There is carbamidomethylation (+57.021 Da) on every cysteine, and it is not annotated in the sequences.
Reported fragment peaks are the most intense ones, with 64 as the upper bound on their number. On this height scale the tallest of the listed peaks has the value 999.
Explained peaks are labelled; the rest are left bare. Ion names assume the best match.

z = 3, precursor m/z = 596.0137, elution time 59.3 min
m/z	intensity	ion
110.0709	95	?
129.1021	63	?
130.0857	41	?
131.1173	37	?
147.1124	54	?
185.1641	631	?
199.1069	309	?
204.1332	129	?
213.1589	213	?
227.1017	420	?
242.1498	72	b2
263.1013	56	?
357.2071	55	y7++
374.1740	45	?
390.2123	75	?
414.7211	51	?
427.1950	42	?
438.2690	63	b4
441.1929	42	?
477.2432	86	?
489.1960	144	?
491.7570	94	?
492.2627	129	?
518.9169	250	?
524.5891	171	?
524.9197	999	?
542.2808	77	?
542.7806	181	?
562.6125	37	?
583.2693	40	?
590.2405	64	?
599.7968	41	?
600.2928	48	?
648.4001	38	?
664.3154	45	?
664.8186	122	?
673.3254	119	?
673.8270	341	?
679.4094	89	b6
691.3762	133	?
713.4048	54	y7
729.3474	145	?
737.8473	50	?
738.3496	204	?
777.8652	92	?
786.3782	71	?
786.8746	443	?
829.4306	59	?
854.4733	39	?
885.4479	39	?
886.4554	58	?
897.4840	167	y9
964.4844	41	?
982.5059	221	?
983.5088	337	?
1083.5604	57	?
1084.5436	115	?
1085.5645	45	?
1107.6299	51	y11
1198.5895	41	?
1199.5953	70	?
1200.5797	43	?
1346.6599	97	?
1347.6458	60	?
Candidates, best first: {"LQPVLQPLPSPGVGGK[Carbamyl]R": "about even"}
Neutral mass: 1785.019 Da

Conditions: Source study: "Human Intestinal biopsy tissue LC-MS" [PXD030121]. The sample was prepared from Homo sapiens. Biopsy ground in liquid nitrogen, TCA/acetone precipitation, urea solubilisation, reduction/alkylation, trypsin digestion; EASY-nLC 1200 nanoflow LC, Orbitrap Exploris 480, label-free. Recorded for this sample: material: colon biopsy tissue; clinical group: severe ulcerative colitis; treatment: none (no infliximab history). Proteins were cut into peptides with trypsin. The peptide ions were fragmented by HCD; the mass spectrometer was Orbitrap Exploris 480.